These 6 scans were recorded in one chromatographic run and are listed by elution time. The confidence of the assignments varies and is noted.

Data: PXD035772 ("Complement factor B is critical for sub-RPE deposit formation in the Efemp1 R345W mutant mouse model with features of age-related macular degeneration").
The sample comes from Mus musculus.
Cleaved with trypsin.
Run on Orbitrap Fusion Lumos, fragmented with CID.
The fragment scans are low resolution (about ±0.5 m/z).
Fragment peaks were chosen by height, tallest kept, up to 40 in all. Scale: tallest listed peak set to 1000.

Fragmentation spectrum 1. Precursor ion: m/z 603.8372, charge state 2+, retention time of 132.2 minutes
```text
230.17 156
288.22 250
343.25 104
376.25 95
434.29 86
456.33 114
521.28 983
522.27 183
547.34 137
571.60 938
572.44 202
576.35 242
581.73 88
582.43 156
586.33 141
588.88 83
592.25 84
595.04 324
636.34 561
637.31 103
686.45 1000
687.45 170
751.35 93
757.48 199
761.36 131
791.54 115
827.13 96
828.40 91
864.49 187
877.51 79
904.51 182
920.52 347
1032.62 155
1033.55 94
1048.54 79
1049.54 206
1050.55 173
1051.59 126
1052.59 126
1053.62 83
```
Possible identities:
  (tmt)-LLDN(deam)AFQR | firm
Monoisotopic mass: 1205.6607 Da; Share of listed intensity explained: 65%; Neutral mass: 1205.660 Da
Peak annotations:
521.28	y4
636.34	y5 +N(deam)
751.35	y6 +D
376.25	y6++
864.49	y7 +L
343.25	b1 +(tmt)-L
456.33	b2 +L
571.60	b3 +D
686.45	b4 +N(deam)
757.48	b5 +A
904.51	b6 +F
1032.62	b7 +Q
595.04	parent-H2O++
522.27	y4 13C
572.44	b3 13C
637.31	y5 13C
687.45	b4 13C
1033.55	b7 13C

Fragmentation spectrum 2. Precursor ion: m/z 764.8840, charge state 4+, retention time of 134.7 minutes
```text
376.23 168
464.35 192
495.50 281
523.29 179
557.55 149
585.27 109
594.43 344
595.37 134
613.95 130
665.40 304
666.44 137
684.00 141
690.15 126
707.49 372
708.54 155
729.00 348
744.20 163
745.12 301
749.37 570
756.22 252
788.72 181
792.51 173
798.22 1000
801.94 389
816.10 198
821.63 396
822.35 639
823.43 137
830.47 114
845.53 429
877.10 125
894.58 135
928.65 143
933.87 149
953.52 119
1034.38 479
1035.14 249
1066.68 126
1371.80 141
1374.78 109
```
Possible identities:
  (tmt)-DLENHHNDC(cam)FIQLSNPNIAAM(ox)K(tmt) selected as M+1 | good
Monoisotopic mass: 3054.5057 Da; Share of listed intensity explained: 39%; Neutral mass: 3055.507 Da (M+1 peak)
Peak annotations:
376.23	y1 +K(tmt)
523.29	y2 +M(ox)
594.43	y3 +A
665.40	y4 +A
495.50	y7++ +PNI
756.22	b10++
877.10	b12++ +IQ
585.27	b12+++
933.87	b13++ +L
1034.38	b15++ +SN
821.63	b19+++
845.53	b20+++ +A
707.49	y11-H2O++
595.37	y3 13C
666.44	y4 13C

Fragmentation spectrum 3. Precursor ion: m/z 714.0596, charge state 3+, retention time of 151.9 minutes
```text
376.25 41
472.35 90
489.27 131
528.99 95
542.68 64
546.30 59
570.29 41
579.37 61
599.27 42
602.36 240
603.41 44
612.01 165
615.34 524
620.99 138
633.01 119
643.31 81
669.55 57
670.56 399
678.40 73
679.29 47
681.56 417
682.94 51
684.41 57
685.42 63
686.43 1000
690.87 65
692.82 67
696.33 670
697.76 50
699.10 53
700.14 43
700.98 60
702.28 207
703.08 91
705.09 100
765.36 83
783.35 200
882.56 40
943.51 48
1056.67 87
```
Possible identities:
  (tmt)-GISQTNLITTVT(ph)PEK(tmt) | good
  (tmt)-GISQTNLIT(ph)TVTPEK(tmt) | speculative
  (tmt)-GISQTNLITT(ph)VTPEK(tmt) | speculative
These differ only in where the modification sits.
Monoisotopic mass: 2139.1594 Da; Share of listed intensity explained: 46%; Neutral mass: 2139.157 Da
Peak annotations for the leading candidate:
376.25	y1 +K(tmt)
602.36	y3 +PE
783.35	y4 +T(ph)
882.56	y5 +V
542.68	y7++ +TT
599.27	y8++ +I
615.34	b4
943.51	b7 +TNL
472.35	b7++
1056.67	b8 +I
528.99	b8++
579.37	b9++ +T
685.42	y4-H3PO4
765.36	y4-H2O
570.29	b9-H2O++
620.99	b10-H2O++
670.56	b11-H2O++
681.56	parent-H3PO4+++
603.41	y3 13C

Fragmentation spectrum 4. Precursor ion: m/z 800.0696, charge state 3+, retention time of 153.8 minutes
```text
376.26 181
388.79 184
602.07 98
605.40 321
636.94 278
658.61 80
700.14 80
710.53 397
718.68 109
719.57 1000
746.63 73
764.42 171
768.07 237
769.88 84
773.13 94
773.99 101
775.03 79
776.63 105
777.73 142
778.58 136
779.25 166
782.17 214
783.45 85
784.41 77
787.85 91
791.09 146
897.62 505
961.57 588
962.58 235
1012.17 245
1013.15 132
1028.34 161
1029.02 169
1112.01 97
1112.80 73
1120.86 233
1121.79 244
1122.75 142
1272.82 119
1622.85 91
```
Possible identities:
  (tmt)-IFDLQDW(ox)SQEDERDK(tmt) | speculative
Neutral mass: 2397.187 Da
Peak annotations:
376.26	y1 +K(tmt)
776.63	y4 +ERD
388.79	y4++
719.57	y9++
897.62	y12++ +LQD
1028.34	y14++ +FD
605.40	b3 +(tmt)-IFD
961.57	b6 +LQD
1622.85	b11
1012.17	b14++ +ERD
710.53	y9-H2O++
768.07	y10-H2O++
962.58	b6 13C

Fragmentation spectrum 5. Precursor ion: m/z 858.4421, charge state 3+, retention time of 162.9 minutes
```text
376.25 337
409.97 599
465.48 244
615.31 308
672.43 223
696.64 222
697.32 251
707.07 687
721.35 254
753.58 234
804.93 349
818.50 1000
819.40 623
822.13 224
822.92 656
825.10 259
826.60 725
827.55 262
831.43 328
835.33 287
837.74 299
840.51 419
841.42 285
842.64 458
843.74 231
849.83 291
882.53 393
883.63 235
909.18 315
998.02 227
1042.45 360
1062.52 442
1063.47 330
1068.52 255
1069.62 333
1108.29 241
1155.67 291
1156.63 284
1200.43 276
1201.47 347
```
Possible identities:
  (tmt)-QWAGPLC(cam)LQEVDEPPQHALR | firm
Monoisotopic mass: 2572.3059 Da; Share of listed intensity explained: 46%; Neutral mass: 2572.304 Da; Termini: one end was not made by the enzyme
Peak annotations:
721.35	y6
818.50	y7 +P
409.97	y7++
1062.52	y9 +DE
615.31	b3 +(tmt)-QWA
672.43	b4 +G
882.53	b6 +PL
1042.45	b7 +C(cam)
1155.67	b8 +L
707.07	b10++ +QE
1108.29	b17++
1200.43	b19++ +AL
804.93	b12-H2O++
819.40	y7 13C
883.63	b6 13C
1063.47	y9 13C

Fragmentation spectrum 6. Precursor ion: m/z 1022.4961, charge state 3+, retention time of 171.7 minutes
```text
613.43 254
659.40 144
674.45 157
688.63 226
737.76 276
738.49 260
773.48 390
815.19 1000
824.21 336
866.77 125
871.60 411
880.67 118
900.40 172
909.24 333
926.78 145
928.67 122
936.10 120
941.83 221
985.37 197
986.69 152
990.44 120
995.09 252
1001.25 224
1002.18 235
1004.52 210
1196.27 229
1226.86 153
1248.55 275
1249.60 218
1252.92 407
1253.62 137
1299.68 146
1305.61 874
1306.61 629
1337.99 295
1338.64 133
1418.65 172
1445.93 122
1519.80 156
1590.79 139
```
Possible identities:
  (tmt)-FVHPC(cam)TQM(ox)EVATIGGEEC(cam)VLGLTDR selected as M+1 | fair
  (tmt)-FVHP(ox)C(cam)TQMEVATIGGEEC(cam)VLGLTDR selected as M+1 | speculative
These differ only in where the modification sits.
Neutral mass: 3064.466 Da (M+1 peak)
Peak annotations for the leading candidate:
674.45	y6
773.48	y7 +V
1248.55	y11
1305.61	y12 +G
1418.65	y13 +I
1519.80	y14 +T
1590.79	y15 +A
1226.86	y22++
613.43	b3 +(tmt)-FVH
688.63	b9++
824.21	b12++ +VAT
880.67	b13++ +I
909.24	b14++ +G
1002.18	b16++ +GE
1196.27	b19++ +EC(cam)V
1252.92	b20++ +L
1337.99	b22++ +GL
1445.93	b24++ +TD
815.19	b12-H2O++
871.60	b13-H2O++
928.67	b15-H2O++
1249.60	y11 13C
1306.61	y12 13C